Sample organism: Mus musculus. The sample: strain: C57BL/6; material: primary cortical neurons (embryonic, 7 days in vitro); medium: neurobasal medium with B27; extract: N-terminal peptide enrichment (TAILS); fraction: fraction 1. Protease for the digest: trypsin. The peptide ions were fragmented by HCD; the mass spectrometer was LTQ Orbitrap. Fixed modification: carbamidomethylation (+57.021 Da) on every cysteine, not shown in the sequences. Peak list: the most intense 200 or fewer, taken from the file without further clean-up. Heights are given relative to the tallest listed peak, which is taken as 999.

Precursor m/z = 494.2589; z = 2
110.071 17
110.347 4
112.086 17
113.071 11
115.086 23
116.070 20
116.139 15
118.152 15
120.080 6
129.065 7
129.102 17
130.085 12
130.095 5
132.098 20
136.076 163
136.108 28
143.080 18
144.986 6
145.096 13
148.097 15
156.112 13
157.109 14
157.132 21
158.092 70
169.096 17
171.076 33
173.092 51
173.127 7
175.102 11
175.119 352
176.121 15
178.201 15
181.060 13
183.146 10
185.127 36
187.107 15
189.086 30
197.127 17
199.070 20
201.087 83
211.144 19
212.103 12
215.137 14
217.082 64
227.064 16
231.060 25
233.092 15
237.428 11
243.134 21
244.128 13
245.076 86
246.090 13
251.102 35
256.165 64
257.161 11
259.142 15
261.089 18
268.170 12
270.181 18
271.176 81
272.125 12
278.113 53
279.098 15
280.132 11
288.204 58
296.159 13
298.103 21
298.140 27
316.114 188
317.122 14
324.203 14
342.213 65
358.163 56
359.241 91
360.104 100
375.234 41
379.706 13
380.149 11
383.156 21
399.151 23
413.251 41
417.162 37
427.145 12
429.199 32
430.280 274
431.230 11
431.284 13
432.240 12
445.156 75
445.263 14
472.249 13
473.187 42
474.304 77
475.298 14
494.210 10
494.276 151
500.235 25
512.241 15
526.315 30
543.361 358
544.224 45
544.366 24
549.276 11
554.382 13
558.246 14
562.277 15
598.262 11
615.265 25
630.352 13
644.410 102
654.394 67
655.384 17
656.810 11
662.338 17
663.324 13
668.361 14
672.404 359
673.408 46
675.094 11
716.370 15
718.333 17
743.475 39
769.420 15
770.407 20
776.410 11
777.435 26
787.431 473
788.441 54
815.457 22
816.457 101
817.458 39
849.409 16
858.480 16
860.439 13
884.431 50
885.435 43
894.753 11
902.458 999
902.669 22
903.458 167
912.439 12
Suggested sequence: no reliable match
Observed mass: 986.503 Da